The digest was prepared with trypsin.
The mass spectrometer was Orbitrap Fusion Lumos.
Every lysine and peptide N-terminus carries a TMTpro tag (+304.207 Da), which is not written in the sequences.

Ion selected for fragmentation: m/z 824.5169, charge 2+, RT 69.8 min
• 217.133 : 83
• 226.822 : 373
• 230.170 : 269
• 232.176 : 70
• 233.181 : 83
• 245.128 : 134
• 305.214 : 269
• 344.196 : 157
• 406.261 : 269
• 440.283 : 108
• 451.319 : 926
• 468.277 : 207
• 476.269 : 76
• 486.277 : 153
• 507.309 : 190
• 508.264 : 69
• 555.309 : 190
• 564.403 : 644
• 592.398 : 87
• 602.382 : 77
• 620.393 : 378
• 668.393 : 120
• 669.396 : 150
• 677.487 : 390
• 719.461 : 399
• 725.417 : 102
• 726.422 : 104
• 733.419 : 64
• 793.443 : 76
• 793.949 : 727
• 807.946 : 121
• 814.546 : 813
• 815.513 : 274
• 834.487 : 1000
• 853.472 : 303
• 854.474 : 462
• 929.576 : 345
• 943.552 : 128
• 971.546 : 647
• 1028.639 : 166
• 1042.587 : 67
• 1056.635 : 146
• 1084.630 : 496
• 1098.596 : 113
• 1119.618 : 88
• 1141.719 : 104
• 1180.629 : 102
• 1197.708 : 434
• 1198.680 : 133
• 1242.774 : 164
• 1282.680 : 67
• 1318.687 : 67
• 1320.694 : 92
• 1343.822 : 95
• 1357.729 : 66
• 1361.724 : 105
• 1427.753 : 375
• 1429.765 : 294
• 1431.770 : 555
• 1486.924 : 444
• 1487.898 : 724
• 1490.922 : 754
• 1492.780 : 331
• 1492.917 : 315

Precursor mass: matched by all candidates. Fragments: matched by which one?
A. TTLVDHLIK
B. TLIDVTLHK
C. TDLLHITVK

A, sequence TTLVDHLIK.

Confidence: very high
Peaks accounted for:
- 451.319: y1
- 564.403: y2
- 677.487: y3
- 814.546: y4
- 929.576: y5
- 1028.639: y6
- 1141.719: y7
- 1242.774: y8
- 406.261: b1
- 507.309: b2
- 620.393: b3
- 719.461: b4
- 834.487: b5
- 971.546: b6
- 486.277: b6²⁺
- 1084.630: b7
- 1197.708: b8
- 602.382: b3-H2O
- 592.398: a3
- 943.552: a6
- 1056.635: a7
- 815.513: precursor-H2O²⁺
- 305.214: cleaved tag